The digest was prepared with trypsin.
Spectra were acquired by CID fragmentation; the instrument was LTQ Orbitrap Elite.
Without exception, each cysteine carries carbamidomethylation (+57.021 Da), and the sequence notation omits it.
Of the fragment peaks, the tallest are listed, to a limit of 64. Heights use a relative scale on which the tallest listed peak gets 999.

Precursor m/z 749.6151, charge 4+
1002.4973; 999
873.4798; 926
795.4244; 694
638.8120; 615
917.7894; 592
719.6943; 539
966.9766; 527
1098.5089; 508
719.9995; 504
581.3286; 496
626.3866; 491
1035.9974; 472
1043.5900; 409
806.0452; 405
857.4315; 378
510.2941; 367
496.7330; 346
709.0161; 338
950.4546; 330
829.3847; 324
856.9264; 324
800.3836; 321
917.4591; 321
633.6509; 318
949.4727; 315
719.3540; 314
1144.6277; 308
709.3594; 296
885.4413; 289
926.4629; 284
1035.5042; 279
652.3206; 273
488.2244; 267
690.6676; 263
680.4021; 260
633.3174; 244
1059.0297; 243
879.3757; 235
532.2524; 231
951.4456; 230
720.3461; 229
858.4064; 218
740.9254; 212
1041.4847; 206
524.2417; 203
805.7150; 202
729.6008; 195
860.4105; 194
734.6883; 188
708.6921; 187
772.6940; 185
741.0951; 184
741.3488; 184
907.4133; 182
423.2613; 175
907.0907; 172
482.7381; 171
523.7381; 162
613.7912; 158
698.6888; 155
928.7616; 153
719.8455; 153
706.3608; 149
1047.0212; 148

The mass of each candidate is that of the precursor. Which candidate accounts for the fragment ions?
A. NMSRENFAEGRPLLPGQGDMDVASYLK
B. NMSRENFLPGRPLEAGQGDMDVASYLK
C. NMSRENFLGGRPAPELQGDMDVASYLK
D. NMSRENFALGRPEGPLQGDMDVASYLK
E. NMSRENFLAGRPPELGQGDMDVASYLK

The answer is E, NMSRENFLAGRPPELGQGDMDVASYLK. b and y ions matched: 25 for A, 27 for B, 26 for C, 28 for D and 32 for E.

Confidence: 99%
Peaks accounted for:
423.2613,y3+
510.2941,y4+
581.3286,y5+
680.4021,y6+
795.4244,y7+
926.4629,y8+
1041.4847,y9+
1098.5089,y10+
613.7912,y11++
860.4105,y16++
966.9766,y18++
1002.4973,y19++
1059.0297,y20++
706.3608,y20+++
917.4591,y25+++
879.3757,b7+
496.7330,b8++
532.2524,b9++
638.8120,b11++
800.3836,b14++
856.9264,b15++
885.4413,b16++
949.4727,b17++
633.3174,b17+++
652.3206,b18+++
1035.5042,b19++
690.6676,b19+++
772.6940,b21+++
805.7150,b22+++
829.3847,b23+++
858.4064,b24+++
950.4546,b26+++
488.2244,b8-NH3++
523.7381,b9-NH3++
524.2417,b9-NH3++ 13C
633.6509,b17+++ 13C
806.0452,b22+++ 13C
857.4315,b15++ 13C
917.7894,y25+++ 13C
1035.9974,b19++ 13C